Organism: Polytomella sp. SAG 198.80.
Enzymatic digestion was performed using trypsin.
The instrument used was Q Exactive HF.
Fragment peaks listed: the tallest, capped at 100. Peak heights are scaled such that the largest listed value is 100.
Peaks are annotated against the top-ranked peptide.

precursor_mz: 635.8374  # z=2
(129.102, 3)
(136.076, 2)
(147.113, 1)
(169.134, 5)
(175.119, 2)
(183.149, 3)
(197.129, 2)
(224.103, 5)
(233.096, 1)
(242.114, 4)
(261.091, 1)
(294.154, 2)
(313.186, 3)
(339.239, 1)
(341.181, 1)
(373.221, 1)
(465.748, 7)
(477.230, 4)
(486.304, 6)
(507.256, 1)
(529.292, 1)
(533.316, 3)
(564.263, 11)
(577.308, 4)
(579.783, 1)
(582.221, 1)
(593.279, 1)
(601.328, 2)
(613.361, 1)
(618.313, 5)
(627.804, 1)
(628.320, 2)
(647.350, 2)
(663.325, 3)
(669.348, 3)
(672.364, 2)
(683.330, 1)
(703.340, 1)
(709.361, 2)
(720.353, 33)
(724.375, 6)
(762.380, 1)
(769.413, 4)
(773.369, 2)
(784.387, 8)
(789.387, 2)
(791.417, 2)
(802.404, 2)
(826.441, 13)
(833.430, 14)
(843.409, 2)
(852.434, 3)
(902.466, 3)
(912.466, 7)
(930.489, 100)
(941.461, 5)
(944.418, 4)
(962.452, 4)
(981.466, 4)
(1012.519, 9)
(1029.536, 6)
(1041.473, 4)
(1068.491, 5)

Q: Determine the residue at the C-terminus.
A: K = lysine.

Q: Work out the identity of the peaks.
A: 147.113 y1 +K, 477.230 y4 +SQD, 564.263 y5 +S, 663.325 y6 +V, 720.353 y7 +G, 833.430 y8 +I, 930.489 y9 +P, 465.748 y9++, 242.114 b3 +GSP, 341.181 b4 +V, 129.102 y1-H2O, 224.103 b3-H2O, 313.186 a4, 169.134 internal PV-CO, 197.129 internal PV

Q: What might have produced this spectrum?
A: GSPVPIGVSSQDK
Confidence: 99%
Likely co-fragmented peptide: MEADGPADLPTR (2+), giving 175.119 y1, 261.091 b2, 373.221 y3, 486.304 y4, 601.328 y5, 672.364 y6, 826.441 y8